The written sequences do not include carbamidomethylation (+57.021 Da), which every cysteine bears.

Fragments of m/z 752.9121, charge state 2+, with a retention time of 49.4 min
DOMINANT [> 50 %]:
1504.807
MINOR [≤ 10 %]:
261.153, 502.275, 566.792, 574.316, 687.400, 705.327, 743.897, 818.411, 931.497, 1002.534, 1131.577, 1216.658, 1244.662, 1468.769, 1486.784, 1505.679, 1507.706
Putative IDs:
1. FRGENTLLAEINK | 0.99
Modified residues: none | Calculated mass: 1503.8045 Da | Error: +3.4 ppm | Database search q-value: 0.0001 | Precursor neutral mass: 1503.810 Da
Identified fragments: y2 (261.153) | y5 (574.316) | y6 (687.400) | b6 (705.327) | precursor-H2O^2 (743.897) | b7 (818.411) | b8 (931.497) | b9 (1002.534) | b10 (1131.577) | a11 (1216.658) | b11 (1244.662) | precursor (1504.807)

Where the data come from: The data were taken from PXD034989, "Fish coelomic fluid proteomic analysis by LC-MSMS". Protease used: trypsin. The peptides were measured on timsTOF Pro.